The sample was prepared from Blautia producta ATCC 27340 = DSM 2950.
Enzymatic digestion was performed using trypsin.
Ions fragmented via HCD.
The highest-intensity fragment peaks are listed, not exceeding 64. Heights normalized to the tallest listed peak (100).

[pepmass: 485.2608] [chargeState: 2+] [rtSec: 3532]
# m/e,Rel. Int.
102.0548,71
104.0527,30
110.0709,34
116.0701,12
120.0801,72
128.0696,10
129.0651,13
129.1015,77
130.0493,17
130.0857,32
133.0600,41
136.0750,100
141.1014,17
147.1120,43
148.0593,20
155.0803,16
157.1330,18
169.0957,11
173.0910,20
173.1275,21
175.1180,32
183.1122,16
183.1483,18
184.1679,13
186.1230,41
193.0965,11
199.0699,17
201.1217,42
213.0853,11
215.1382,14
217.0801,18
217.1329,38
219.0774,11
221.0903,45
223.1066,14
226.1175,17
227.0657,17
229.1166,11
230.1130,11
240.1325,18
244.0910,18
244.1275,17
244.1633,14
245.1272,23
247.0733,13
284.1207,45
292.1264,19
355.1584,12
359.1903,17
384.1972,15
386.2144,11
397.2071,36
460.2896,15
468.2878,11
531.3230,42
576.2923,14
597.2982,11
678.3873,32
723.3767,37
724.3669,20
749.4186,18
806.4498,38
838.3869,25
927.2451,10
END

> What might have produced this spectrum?
YGAFATALR
Match probability: 0.99

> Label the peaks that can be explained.
  120.08 F immonium
  136.08 Y immonium
  175.12 y1
  193.10 a2
  221.09 b2
  226.12 int(ATA-H2O)
  244.13 int(ATA)
  292.13 b3
  460.29 y4
  531.32 y5
  678.39 y6
  749.42 y7
  806.45 y8